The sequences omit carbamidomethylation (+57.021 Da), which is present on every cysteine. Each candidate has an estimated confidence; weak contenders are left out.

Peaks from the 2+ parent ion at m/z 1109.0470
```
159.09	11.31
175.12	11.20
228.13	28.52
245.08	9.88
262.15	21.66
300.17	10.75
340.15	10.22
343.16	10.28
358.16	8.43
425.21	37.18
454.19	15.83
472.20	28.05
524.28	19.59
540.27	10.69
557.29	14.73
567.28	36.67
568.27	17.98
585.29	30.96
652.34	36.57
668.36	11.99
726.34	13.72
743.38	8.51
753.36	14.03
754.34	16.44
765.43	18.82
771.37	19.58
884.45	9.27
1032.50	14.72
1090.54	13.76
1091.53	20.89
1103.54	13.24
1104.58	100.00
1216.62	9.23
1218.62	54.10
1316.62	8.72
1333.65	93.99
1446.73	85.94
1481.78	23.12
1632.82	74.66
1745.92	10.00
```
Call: EDLNLWIDNPNQIQVYSR
Assignment confidence: high
Competing matches: none in contention
Molecular formula: C98H149N27O32
Intensity explained: 83%
Bonds covered: 14 of 17
Organism: Aquifex aeolicus
Measured neutral mass: 2216.079 Da
Stretches of unproven order: E1-D2, P10-Q12
Peak labels: y1 (175.12) | y2 (262.15) | y3 (425.21) | y4 (524.28) | y5 (652.34) | y6 (765.43) | y9 (1104.58) | y10 (1218.62) | y11 (1333.65) | y12 (1446.73) | y13 (1632.82) | b2 (245.08) | b3 (358.16) | b4 (472.20) | b5 (585.29) | b6 (771.37) | b7 (884.45) | y11-NH3 (1316.62) | b3-H2O (340.15) | b4-H2O (454.19) | b5-H2O (567.28) | b6-H2O (753.36) | b6-NH3 (754.34) | a6 (743.38) | internal LN (228.13) | internal LW (300.17) | internal DLN (343.16) | imm(W) (159.09)

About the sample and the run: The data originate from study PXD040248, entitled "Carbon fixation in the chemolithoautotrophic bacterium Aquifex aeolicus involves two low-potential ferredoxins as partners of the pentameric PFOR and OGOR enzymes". The analysed material came from Aquifex aeolicus. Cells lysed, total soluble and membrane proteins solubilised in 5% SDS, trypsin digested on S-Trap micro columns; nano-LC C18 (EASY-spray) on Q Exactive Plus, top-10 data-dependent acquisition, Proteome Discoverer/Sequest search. Sample details: strain: VF5; material: cells; medium: SME mineral medium with thiosulfate under H2/CO2; time: late exponential phase; extract: total protein extract (5% SDS), S-Trap digestion. Digestion: trypsin. Spectra were acquired by HCD fragmentation.